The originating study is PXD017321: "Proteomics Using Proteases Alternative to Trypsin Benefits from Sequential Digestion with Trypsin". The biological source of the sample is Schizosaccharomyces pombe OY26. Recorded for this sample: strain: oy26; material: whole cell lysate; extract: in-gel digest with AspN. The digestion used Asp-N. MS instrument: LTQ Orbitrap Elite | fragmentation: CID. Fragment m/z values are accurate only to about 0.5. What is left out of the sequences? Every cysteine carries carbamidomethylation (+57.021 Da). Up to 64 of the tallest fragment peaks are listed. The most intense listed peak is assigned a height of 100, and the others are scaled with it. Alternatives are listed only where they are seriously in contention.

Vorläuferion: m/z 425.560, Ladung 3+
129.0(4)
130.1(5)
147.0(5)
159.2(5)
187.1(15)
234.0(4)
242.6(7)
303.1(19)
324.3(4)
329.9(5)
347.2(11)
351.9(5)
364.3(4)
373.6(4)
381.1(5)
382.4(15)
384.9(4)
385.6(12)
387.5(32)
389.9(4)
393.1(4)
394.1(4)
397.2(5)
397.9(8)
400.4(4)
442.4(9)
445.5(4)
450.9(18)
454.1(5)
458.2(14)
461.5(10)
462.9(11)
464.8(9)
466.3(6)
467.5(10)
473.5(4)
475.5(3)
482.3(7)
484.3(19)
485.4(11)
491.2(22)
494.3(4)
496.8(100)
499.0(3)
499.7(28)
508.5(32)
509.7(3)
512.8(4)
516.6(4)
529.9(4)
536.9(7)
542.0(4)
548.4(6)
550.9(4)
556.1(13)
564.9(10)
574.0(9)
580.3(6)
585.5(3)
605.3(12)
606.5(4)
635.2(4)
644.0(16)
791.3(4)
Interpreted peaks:
  347.2 y(3) +SIK
  484.3 y(4) +H
  364.3 y(6)²⁺ +GW
  548.4 b(4)
  605.3 b(5) +G
  303.1 b(5)²⁺
  791.3 b(6) +W
  464.8 b(7)²⁺ +H
  508.5 b(8)²⁺ +S
  564.9 b(9)²⁺ +I
  466.3 y(4)-H2O
  556.1 b(9)-H2O²⁺
  387.5 y(9)³⁺ or b(6)-H2O²⁺
  159.2 immonium W
  606.5 b(5) iso1
Shortlist:
* DRLYGWHSIK	confident, 99%
Modified residues: none | Molecular formula: C59H87N17O15 | Explained intensity: 29% | Taxon: Schizosaccharomyces pombe | Neutral mass: 1273.658 Da | Order taken from the database: D1-Y4